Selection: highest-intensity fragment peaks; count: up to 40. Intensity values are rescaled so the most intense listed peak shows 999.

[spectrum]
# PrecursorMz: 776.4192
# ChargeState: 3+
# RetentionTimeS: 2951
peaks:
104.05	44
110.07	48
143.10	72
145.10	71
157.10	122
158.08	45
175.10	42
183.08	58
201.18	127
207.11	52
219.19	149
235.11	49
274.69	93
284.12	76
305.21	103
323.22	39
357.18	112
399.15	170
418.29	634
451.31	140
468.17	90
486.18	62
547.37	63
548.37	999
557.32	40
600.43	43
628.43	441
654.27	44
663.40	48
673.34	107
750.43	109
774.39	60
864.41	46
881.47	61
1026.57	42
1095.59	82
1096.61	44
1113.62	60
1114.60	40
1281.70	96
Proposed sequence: [iTRAQ8plex]-LPLPADDSVSFMSDPK[iTRAQ8plex] (confidence 0.99)
Modifications: an iTRAQ 8-plex tag on the N-terminus and an iTRAQ 8-plex tag on K16; Formula: C90[13C]14H167N23[15N]2O32S; Theoretical neutral mass: 2326.2340 Da; Mass error: +0.8 ppm; Bonds covered: 9 of 15; Precursor neutral mass: 2326.236 Da; Order not shown by the fragments: P2-L3, P4-D7, V9-F11
Peak annotations: {"imm(M)": 104.05, "int. SF-CO": 207.11, "int. SF": 235.11, "y2++": 274.69, "int. PAD": 284.12, "intact tag": 305.21, "int. PADD": 399.15, "b1": 418.29, "y1": 451.31, "int. PADDS": 486.18, "y2": 548.37, "a3": 600.43, "b3": 628.43, "y3": 663.40, "y4": 750.43, "y5": 881.47, "b7": 1026.57, "b8-H2O": 1095.59, "b8": 1113.62, "b10-H2O": 1281.70}

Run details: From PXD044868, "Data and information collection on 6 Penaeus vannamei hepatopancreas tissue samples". The sample under study is from Penaeus vannamei. Recorded for this sample: material: hepatopancreas; treatment: white spot syndrome virus infection; time: 12 h post infection. Digestion was done with trypsin. The mass spectrometer used for acquisition was Q Exactive HF.